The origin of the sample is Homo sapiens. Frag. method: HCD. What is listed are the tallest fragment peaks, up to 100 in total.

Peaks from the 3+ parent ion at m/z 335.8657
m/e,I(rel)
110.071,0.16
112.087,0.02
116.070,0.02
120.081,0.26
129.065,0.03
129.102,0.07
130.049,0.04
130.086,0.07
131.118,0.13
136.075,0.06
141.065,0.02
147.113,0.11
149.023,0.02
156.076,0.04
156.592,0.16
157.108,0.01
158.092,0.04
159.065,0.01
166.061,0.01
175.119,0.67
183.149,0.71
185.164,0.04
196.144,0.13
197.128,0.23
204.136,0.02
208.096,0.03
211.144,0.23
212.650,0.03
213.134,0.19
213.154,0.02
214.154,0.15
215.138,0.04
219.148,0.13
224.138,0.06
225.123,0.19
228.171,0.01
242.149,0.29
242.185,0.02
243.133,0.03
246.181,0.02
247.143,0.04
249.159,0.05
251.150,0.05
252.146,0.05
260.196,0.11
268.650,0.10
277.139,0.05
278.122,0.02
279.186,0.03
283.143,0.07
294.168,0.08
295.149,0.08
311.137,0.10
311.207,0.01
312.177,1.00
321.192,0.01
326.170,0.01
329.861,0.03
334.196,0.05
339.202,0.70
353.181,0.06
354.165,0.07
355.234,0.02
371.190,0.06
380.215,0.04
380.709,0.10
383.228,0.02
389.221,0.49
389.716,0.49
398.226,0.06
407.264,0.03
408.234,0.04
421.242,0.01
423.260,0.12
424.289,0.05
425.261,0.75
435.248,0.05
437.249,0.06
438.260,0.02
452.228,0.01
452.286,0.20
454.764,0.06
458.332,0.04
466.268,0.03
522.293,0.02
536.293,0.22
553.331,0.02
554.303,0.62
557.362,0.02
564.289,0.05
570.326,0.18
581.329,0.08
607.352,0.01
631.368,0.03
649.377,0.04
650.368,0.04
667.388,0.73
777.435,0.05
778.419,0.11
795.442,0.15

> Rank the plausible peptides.
PIQLEIHR, probability 0.99

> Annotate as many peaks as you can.
110.071 → Imm-H
112.087 → Imm-R-17
156.592 → y2^2+
157.108 → y1-18
158.092 → y1-17
175.119 → y1
183.149 → a2
211.144 → b2
213.134 → y3^2+
214.154 → int IQ-28
215.138 → int LE-28
225.123 → int LE-18
242.149 → int IQ
243.133 → int LE
251.150 → int IH
268.650 → y4-18^2+
294.168 → y2-18
295.149 → y2-17
311.207 → a3
312.177 → y2
321.192 → b3-18
329.861 → parent-18^3+
334.196 → y5^2+
339.202 → b3
353.181 → int QLE-18
355.234 → int IQL
371.190 → int QLE
389.221 → y6-18^2+
389.716 → y6-17^2+
398.226 → y6^2+
408.234 → y3-17
424.289 → a4
425.261 → y3
452.286 → b4
454.764 → y7^2+
536.293 → y4-18
553.331 → a5
554.303 → y4
581.329 → b5
649.377 → y5-18
667.388 → y5
777.435 → y6-18
778.419 → y6-17
795.442 → y6

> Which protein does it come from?
High affinity immunoglobulin gamma Fc receptor I (FCGR1A, P12314), residues 95 to 102; it is shared, with other genes numbering 1.

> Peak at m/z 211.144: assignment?
m/z 211.144, ion b2, the first 2 residues (PI), charge 1+.

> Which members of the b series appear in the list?
b2, b3, b4 and b5.